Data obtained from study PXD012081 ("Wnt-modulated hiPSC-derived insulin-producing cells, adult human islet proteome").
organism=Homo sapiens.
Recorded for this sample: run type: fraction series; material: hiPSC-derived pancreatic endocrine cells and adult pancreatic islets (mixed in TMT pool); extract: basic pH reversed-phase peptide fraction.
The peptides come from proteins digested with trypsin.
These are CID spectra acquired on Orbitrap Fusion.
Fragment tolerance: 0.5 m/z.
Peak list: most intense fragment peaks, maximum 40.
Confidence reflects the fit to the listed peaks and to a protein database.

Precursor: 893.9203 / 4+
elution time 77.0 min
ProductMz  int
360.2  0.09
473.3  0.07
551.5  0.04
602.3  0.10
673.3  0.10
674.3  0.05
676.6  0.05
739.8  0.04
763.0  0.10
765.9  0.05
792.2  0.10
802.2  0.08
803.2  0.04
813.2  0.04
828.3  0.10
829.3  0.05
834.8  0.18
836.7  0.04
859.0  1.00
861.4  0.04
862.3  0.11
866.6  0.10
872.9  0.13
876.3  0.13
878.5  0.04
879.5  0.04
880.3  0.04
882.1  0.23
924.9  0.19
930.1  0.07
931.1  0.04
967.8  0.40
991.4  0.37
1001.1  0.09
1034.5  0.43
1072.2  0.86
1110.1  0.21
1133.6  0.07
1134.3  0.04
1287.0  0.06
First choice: (+229.16)-RK(+229.16)QDDADQDMMM(+15.99)AGM(+15.99)ASQAAQEAEINAR
Assignment confidence: 0.30
Lower-ranked matches: (+229.16)-RK(+229.16)QDDADQDMM(+15.99)MAGM(+15.99)ASQAAQEAEINAR, probability 0.25; (+229.16)-RK(+229.16)QDDADQDM(+15.99)MMAGM(+15.99)ASQAAQEAEINAR, probability 0.20; (+229.16)-RK(+229.16)QDDADQDMM(+15.99)M(+15.99)AGMASQAAQEAEINAR, probability 0.10
Positional isomers that this scan does not fully resolve.
Protein's organism: Homo sapiens
Precursor neutral mass: 3571.652 Da
Fragment ions (first sequence): [(360.2, "y3+"), (473.3, "y4+"), (602.3, "y5+"), (673.3, "y6+"), (802.2, "y7+"), (1001.1, "y9+"), (1072.2, "y10+"), (551.5, "b5++"), (765.9, "b9++"), (1034.5, "b14++"), (763.0, "b16+++"), (967.8, "b22+++"), (991.4, "b23+++"), (1110.1, "b26+++"), (1133.6, "b27+++"), (674.3, "y6+ isotope"), (803.2, "y7+ isotope")]